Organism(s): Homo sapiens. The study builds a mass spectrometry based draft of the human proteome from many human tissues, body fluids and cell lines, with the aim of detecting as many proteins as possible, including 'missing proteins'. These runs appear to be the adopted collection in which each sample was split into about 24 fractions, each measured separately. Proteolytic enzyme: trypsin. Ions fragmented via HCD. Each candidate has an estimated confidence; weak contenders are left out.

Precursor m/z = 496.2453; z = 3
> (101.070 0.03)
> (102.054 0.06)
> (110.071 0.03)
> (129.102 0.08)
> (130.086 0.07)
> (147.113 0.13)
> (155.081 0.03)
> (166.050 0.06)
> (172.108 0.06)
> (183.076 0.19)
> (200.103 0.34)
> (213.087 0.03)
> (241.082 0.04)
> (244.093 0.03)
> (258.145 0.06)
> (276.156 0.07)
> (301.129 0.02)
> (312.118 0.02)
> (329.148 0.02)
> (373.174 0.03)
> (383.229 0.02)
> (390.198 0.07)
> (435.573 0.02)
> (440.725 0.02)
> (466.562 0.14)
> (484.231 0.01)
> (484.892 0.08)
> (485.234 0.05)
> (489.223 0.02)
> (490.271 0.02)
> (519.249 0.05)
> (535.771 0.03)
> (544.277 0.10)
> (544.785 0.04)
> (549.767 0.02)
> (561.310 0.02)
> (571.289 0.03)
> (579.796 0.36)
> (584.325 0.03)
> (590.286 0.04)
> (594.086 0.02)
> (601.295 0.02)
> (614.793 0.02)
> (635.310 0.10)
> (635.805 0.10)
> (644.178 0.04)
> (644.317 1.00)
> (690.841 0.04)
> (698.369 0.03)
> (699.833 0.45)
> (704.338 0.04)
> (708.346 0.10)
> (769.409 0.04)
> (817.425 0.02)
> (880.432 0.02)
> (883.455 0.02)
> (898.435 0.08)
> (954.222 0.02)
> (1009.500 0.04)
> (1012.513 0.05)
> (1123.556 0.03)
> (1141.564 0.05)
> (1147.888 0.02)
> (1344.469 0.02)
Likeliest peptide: AQEANRLNAENEK [0.99]
Formula: C59H99N21O24
Calculated monoisotopic mass: 1485.7172 Da
Explained intensity: 72%
Bonds covered: 7 of 12
Precursor neutral mass: 1485.714 Da
Assigned peaks:
> (101.070 0.03) [imm(Q)]
> (102.054 0.06) [imm(E)]
> (110.071 0.03) [?]
> (129.102 0.08) [y1-H2O]
> (130.086 0.07) [y1-NH3]
> (147.113 0.13) [y1]
> (155.081 0.03) [?]
> (166.050 0.06) [?]
> (172.108 0.06) [a2]
> (183.076 0.19) [b2-NH3]
> (200.103 0.34) [b2]
> (213.087 0.03) [?]
> (241.082 0.04) [?]
> (244.093 0.03) [int(EN)]
> (258.145 0.06) [y2-H2O]
> (276.156 0.07) [y2]
> (301.129 0.02) [?]
> (312.118 0.02) [b3-NH3]
> (329.148 0.02) [b3]
> (373.174 0.03) [y3-NH3]
> (383.229 0.02) [?]
> (390.198 0.07) [y3]
> (435.573 0.02) [?]
> (440.725 0.02) [?]
> (466.562 0.14) [?]
> (484.231 0.01) [?]
> (484.892 0.08) [?]
> (485.234 0.05) [?]
> (489.223 0.02) [?]
> (490.271 0.02) [?]
> (519.249 0.05) [?]
> (535.771 0.03) [?]
> (544.277 0.10) [y9²⁺]
> (544.785 0.04) [?]
> (549.767 0.02) [?]
> (561.310 0.02) [?]
> (571.289 0.03) [?]
> (579.796 0.36) [y10²⁺]
> (584.325 0.03) [?]
> (590.286 0.04) [?]
> (594.086 0.02) [?]
> (601.295 0.02) [?]
> (614.793 0.02) [?]
> (635.310 0.10) [y11-H2O²⁺]
> (635.805 0.10) [y11-NH3²⁺]
> (644.178 0.04) [?]
> (644.317 1.00) [y11²⁺]
> (690.841 0.04) [?]
> (698.369 0.03) [?]
> (699.833 0.45) [y12-NH3²⁺]
> (704.338 0.04) [?]
> (708.346 0.10) [y12²⁺]
> (769.409 0.04) [?]
> (817.425 0.02) [?]
> (880.432 0.02) [b8-NH3]
> (883.455 0.02) [?]
> (898.435 0.08) [?]
> (954.222 0.02) [?]
> (1009.500 0.04) [?]
> (1012.513 0.05) [?]
> (1123.556 0.03) [?]
> (1141.564 0.05) [y10-NH3]
> (1147.888 0.02) [?]
> (1344.469 0.02) [?]